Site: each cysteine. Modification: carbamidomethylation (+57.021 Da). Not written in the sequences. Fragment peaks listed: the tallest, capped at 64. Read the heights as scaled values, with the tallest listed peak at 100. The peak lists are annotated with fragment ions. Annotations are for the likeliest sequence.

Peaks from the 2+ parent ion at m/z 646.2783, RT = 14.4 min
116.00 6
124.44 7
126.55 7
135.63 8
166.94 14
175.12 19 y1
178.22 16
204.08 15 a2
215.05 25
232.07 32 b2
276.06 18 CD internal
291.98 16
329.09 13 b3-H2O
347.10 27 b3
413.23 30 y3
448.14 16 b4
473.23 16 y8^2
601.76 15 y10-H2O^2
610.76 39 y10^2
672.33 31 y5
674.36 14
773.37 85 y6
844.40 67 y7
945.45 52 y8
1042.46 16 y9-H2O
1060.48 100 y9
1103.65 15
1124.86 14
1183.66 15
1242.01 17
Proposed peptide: ACDTATCVTHR [near certain, 99%]
Modified residues: only the fixed ones; Formula: C49H82N18O19S2; Theoretical neutral mass: 1290.5445 Da; Matched intensity: 77%; Bond coverage: 8 of 10; Residues the ladder does not order: C7-V8, T9-H10

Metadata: Recorded for this sample: run type: standard. Note that fragmentation was by HCD. Origin: chemical peptide synthesis.